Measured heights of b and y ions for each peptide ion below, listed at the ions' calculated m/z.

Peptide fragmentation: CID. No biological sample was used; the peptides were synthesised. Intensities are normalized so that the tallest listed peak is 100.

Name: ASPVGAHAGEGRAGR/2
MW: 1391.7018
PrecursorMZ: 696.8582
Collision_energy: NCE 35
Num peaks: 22
303.178 10 y3+
355.198 3 b4+
412.219 3 b5+
455.734 10 y9++
483.256 6 b6+
491.252 6 y10++
516.300 42 y5+
519.763 16 y11++
609.802 68 b14++
617.824 100 y13++
620.315 16 b7+
661.340 16 y14++
691.352 6 b8+
702.364 6 y7+
748.374 3 b9+
773.401 16 y8+
877.416 42 b10+
910.460 10 y9+
934.438 3 b11+
1038.519 10 y11+
1090.539 13 b12+
1218.597 29 b14+

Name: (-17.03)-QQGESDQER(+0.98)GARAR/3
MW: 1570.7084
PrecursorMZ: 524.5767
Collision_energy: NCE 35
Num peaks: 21
175.119 1 y1+
201.632 1 y3++
240.098 13 b2+
246.156 1 y2+
265.662 13 y5++
297.119 5 b3+
344.204 8 y6++
408.725 10 y7++
426.162 17 b4+
473.294 35 y4+
513.194 89 b5+
530.316 3 y5+
573.784 100 y10++
628.221 7 b6+
638.305 6 y11++
663.787 3 b12++
666.816 59 y12++
687.401 1 y6+
699.306 2 b13++
756.279 1 b7+
885.322 4 b8+

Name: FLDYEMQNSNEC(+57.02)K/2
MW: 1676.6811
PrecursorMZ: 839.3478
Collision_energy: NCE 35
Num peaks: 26
261.160 6 b2+
307.143 16 y2+
376.187 25 b3+
436.186 7 y3+
440.185 3 y7++
539.250 10 b4+
550.229 22 y4+
570.226 1 y9++
637.261 37 y5+
651.758 4 y10++
668.293 30 b5+
709.272 12 y11++
751.304 70 y6+
765.814 5 y12++
799.333 29 b6+
879.362 51 y7+
927.392 32 b7+
1010.403 100 y8+
1041.435 15 b8+
1128.467 12 b9+
1139.446 55 y9+
1242.510 7 b10+
1302.509 30 y10+
1371.552 16 b11+
1417.536 40 y11+
1531.583 9 b12+

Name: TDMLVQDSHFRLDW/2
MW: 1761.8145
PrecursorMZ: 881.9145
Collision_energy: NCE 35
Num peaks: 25
348.122 7 b3+
433.208 3 y3+
461.206 7 b4+
560.275 7 b5+
589.309 11 y4+
602.281 1 y9++
651.815 9 y10++
665.814 16 b11++
688.333 2 b6+
708.357 7 y11++
722.356 13 b12++
736.378 18 y5+
773.877 33 y12++
779.870 100 b13++
803.360 3 b7+
831.391 2 y13++
873.437 5 y6+
960.469 22 y7+
1027.451 9 b9+
1075.496 22 y8+
1174.520 11 b10+
1203.554 30 y9+
1302.623 17 y10+
1330.621 4 b11+
1415.707 2 y11+

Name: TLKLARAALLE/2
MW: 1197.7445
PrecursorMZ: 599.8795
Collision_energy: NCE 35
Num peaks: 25
215.139 6 b2+
261.145 16 y2+
342.232 2 b6++
343.234 6 b3+
374.229 6 y3+
377.750 2 b7++
413.269 4 b8++
428.766 2 y8++
445.266 2 y4+
456.318 22 b4+
469.811 37 b9++
492.814 100 y9++
516.303 1 y5+
526.353 94 b10++
527.355 43 b5+
549.356 7 y10++
672.404 10 y6+
683.456 12 b6+
743.441 38 y7+
754.493 6 b7+
825.531 23 b8+
856.525 59 y8+
938.615 45 b9+
984.620 16 y9+
1051.699 16 b10+

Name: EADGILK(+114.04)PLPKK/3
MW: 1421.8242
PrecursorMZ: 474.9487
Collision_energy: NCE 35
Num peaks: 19
147.113 2 y1+
201.087 1 b2+
243.176 4 y4++
291.702 20 y5++
372.261 12 y3+
373.135 3 b4+
412.771 31 y6++
469.751 100 b8++
485.345 1 y4+
486.219 1 b5+
526.293 10 b9++
554.366 14 y9++
574.819 1 b10++
582.397 63 y5+
599.304 3 b6+
611.880 11 y10++
638.867 2 b11++
647.398 2 y11++
824.535 2 y6+

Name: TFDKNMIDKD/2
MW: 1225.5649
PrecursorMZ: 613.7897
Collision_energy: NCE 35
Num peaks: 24
249.123 19 b2+
262.140 26 y2+
311.149 4 y5++
364.150 20 b3+
368.171 3 y6++
369.168 3 b6++
377.167 28 y3+
425.710 7 b7++
432.218 9 y7++
483.223 7 b8++
489.732 38 y8++
490.251 30 y4+
492.245 11 b4+
547.271 26 b9++
563.266 28 y9++
606.288 9 b5+
621.291 7 y5+
735.334 31 y6+
737.329 27 b6+
850.413 69 b7+
863.429 34 y7+
965.440 100 b8+
978.456 76 y8+
1093.535 1 b9+

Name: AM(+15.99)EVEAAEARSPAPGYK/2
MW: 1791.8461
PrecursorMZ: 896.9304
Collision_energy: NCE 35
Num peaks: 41
310.176 3 y2+
348.122 7 b3+
367.198 6 y3+
447.191 7 b4+
464.250 93 y4+
473.759 2 y9++
535.287 5 y5+
537.748 2 b10++
573.799 3 y11++
576.233 8 b5+
581.264 3 b11++
609.317 13 y12++
629.790 2 b12++
632.340 23 y6+
647.271 5 b6+
665.309 3 b13++
673.839 5 y13++
713.835 3 b14++
718.308 10 b7+
719.372 26 y7+
723.373 33 y14++
742.346 3 b15++
787.894 27 y15++
823.878 23 b16++
847.350 20 b8+
861.412 7 y16++
875.473 33 y8+
918.387 2 b9+
946.510 59 y9+
1074.488 23 b10+
1075.553 36 y10+
1146.590 31 y11+
1161.521 19 b11+
1217.627 42 y12+
1329.610 100 b13+
1346.670 28 y13+
1426.663 2 b14+
1445.738 6 y14+
1483.685 3 b15+
1574.781 1 y15+
1646.748 5 b16+

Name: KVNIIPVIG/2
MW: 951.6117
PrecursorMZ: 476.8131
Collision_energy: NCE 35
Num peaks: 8
189.123 9 y2+
382.755 5 b7++
385.245 29 y4+
439.297 100 b8++
455.298 9 b4+
498.329 9 y5+
568.382 35 b5+
764.503 48 b7+

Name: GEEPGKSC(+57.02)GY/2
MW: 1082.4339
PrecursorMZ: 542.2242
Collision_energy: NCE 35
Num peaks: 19
182.081 3 y1+
187.071 24 b2+
239.103 4 y2+
316.114 23 b3+
384.671 11 y7++
399.133 2 y3+
413.167 2 b4+
449.192 14 y8++
451.687 10 b9++
470.188 1 b5+
486.165 14 y4+
598.283 3 b6+
614.260 1 y5+
671.282 4 y6+
685.315 3 b7+
768.334 100 y7+
845.346 5 b8+
897.377 6 y8+
902.367 5 b9+

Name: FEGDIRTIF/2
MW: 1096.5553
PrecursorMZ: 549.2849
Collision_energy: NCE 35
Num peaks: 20
166.086 12 y1+
277.118 42 b2+
279.170 1 y2+
334.140 3 b3+
359.680 2 b6++
380.218 1 y3+
410.203 3 b7++
411.229 2 y7++
449.167 18 b4+
466.745 79 b8++
475.751 12 y8++
536.319 14 y4+
562.251 6 b5+
649.403 23 y5+
718.352 13 b6+
764.430 4 y6+
819.400 10 b7+
821.452 100 y7+
932.484 40 b8+
950.494 3 y8+